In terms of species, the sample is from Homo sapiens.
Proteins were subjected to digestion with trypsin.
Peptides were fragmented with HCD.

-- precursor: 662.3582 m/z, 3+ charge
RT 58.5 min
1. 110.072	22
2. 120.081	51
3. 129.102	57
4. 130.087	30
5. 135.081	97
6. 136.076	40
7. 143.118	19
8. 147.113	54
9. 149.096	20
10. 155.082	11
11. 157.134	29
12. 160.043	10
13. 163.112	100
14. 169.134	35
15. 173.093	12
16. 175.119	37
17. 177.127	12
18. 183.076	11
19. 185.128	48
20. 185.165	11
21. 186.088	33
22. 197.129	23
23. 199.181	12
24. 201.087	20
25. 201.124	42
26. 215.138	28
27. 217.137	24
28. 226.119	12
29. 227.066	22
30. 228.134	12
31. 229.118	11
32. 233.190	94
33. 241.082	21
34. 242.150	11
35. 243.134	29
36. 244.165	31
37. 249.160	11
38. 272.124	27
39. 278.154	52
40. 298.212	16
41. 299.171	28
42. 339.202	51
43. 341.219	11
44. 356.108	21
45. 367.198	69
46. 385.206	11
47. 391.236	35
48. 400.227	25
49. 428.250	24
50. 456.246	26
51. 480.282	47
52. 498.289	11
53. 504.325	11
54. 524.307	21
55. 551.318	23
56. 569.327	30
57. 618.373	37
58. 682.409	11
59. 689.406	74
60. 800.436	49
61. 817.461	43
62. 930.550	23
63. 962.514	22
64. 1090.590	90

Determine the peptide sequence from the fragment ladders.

Converting the precursor at m/z 662.3582 (3+) to neutral mass gives 1984.053 Da.

y ladder (C-terminus first), start = water + proton (19.018):
y1 147.113: +128.095 = K
y2 278.154: +131.041 = M
y3 391.236: +113.082 = L/I
y4 504.325: +113.089 = L/I
y5 618.373: +114.048 = N
y6 689.406: +71.033 = A
y7 817.461: +128.055 = Q
y8 930.550: +113.089 = L/I
From the end of the y ladder to the whole peptide (MH+): 1054.51 = residues left unassigned

Here is the b series, read from the N-terminus and starting from a proton (1.007):
b2 201.087: +200.080 = a gap, perhaps A + E
b3 272.124: +71.037 = A
b4 385.206: +113.082 = L/I
b5 498.289: +113.083 = L/I
b6 569.327: +71.038 = A
b7 682.409: +113.082 = L/I

Joining the ladders at b 682.409 and y 930.550: 373.11 = residues left unassigned

Putting the steps together: {200.080}ALLAL{373.11}LQANLLMK. This is not a full sequence. Each L may be isoleucine.

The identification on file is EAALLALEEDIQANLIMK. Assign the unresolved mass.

EA accounts for the 200.080 gap (calc. 200.080).
EED accounts for the 373.11 gap (calc. 373.112).
Its calculated mass is 1984.055 Da, and the precursor gives 1984.053.

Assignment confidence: almost certain
Matched peaks:
y1 +K	147.113
y2 +M	278.154
y3 +I	391.236
y4 +L	504.325
y5 +N	618.373
y6 +A	689.406
y7 +Q	817.461
y8 +I	930.550
b2 +EA	201.087
b3 +A	272.124
b4 +L	385.206
b5 +L	498.289
b6 +A	569.327
b7 +L	682.409
y1-18	129.102
y1-17	130.087
y7-17	800.436
b2-18	183.076
b4-18	367.198
b5-18	480.282
b6-18	551.318
a2	173.093
internal ALL	298.212
internal ANL	299.171
internal NLI	341.219